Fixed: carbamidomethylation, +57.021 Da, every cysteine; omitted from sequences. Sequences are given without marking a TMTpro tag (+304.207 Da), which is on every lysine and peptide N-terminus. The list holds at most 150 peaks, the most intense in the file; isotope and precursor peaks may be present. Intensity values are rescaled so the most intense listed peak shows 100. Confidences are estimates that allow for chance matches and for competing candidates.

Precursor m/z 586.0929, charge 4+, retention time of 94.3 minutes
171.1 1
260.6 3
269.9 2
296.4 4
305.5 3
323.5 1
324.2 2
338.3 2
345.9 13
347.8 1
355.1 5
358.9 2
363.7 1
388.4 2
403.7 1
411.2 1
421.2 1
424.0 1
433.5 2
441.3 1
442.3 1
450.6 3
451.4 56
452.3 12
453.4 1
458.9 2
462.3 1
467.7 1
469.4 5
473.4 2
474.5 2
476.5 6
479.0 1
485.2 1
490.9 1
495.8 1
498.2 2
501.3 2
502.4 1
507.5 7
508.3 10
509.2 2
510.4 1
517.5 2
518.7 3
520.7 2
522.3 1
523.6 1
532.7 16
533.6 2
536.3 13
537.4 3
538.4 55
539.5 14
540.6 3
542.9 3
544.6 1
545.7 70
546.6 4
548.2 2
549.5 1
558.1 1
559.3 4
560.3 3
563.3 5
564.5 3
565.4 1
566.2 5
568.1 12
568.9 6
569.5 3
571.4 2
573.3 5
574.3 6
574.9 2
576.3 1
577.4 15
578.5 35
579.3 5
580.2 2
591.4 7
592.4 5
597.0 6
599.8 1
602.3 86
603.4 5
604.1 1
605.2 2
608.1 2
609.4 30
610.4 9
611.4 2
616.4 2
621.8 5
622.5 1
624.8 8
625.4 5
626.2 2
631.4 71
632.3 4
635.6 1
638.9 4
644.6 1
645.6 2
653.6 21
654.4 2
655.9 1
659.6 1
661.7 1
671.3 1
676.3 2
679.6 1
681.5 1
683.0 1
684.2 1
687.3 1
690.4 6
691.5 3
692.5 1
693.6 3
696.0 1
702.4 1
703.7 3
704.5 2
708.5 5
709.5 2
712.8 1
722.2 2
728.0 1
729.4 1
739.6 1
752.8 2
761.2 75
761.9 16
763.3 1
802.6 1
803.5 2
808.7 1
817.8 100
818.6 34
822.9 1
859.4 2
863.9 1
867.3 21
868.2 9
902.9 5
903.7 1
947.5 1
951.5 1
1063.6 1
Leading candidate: RVDGLAFVNEDIVASK - very strong
Precursor error: +5.4 ppm | Order taken from the database: R1-F7, V8-N9
Labelled peaks:
451.4: y1
452.3: y1+i
532.7: b7(2+)
538.4: y2
539.5: y2+i
591.4: y3-H2O
609.4: y3
610.4: y3+i
638.9: b9(2+)
690.4: y4-H2O
703.7: b10(2+)
708.5: y4
709.5: y4+i
761.2: b11(2+)
817.8: b12(2+)
867.3: b13(2+)

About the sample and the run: The sample was sourced from Homo sapiens. Cleaved with trypsin. Fragmentation was carried out by CID. The fragment scans are low resolution (about ±0.5 m/z).